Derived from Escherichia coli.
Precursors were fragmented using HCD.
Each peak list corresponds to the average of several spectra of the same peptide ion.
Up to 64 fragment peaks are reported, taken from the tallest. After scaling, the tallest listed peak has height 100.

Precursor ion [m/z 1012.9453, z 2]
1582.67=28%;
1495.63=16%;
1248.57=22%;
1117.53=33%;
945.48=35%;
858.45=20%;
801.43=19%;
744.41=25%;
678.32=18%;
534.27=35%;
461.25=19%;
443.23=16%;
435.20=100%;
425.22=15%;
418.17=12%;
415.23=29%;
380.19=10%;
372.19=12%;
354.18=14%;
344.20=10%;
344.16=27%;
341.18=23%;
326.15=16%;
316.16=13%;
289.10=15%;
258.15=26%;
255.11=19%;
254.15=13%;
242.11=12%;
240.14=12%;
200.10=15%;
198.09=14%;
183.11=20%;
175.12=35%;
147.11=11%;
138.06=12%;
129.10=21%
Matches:
  AGASGVSSC[Carbamidomethyl]MGDSGGPLVC[Carbamidomethyl]QK | very strong
Modified residues: carbamidomethylation on C9 and carbamidomethylation on C19
Elemental formula: C79H133N25O31S3
Calculated monoisotopic mass: 2023.8761 Da
Stretches of unproven order: A1-A3, S4-G5, S8-C9, G11-D12, P16-L17, C19-Q20
Peak assignments:
1582.67=28% = y15;
1495.63=16% = y14;
1248.57=22% = y12;
1117.53=33% = y11;
945.48=35% = y9;
858.45=20% = y8;
801.43=19% = y7;
744.41=25% = y6;
678.32=18% = unknown;
534.27=35% = y4;
461.25=19% = unknown;
443.23=16% = b6;
435.20=100% = y3;
425.22=15% = b6-H2O;
418.17=12% = y3-NH3;
415.23=29% = a6;
380.19=10% = unknown;
372.19=12% = unknown;
354.18=14% = unknown;
344.20=10% = unknown;
344.16=27% = b5;
341.18=23% = unknown;
326.15=16% = b5-H2O;
316.16=13% = a5;
289.10=15% = int C[Carbamidomethyl]Q;
258.15=26% = y2-NH3;
255.11=19% = unknown;
254.15=13% = unknown;
242.11=12% = unknown;
240.14=12% = unknown;
200.10=15% = b3;
198.09=14% = unknown;
183.11=20% = unknown;
175.12=35% = unknown;
147.11=11% = y1;
138.06=12% = unknown;
129.10=21% = y1-H2O